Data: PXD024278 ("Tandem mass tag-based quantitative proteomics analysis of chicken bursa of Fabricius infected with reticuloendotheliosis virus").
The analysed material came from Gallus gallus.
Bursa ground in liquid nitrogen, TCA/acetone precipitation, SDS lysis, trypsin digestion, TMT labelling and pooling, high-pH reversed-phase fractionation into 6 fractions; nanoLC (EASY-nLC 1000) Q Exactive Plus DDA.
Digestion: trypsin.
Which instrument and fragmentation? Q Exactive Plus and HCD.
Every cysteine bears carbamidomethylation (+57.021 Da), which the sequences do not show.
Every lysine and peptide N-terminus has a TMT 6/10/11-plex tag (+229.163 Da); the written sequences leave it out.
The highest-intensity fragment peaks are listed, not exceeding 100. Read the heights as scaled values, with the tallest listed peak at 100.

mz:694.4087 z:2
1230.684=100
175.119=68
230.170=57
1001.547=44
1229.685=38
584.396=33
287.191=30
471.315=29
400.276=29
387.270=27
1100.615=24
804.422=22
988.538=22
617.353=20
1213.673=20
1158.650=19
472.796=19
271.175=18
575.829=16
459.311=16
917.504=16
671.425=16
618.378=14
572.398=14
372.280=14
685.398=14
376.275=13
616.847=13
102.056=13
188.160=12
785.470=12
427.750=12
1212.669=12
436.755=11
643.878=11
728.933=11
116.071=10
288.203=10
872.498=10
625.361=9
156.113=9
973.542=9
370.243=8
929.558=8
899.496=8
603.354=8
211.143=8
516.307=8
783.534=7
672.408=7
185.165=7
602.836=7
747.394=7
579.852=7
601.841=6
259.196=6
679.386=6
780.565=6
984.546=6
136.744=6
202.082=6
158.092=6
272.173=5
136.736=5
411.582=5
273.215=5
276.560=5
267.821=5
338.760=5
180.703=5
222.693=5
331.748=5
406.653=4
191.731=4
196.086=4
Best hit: GLALSNSEVIR [99%]
Mods: only the fixed ones
Matched intensity: 50%
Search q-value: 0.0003
Peak assignments:
y1 175.119
cleaved tag 230.170
b8 1001.547
b4 584.396
b1 287.191
b3 471.315
b2 400.276
y3 387.270
b9 1100.615
y7 804.422
y9 988.538
y2-NH3 271.175
y8 917.504
b5 671.425
a2 372.280
precursor-H2O^2+ 685.398
immonium E 102.056
b6 785.470
y2 288.203
b7 872.498
y3-NH3 370.243
y8-H2O 899.496
y5 603.354
y4 516.307
a1 259.196
SN internal 202.082
y1-NH3 158.092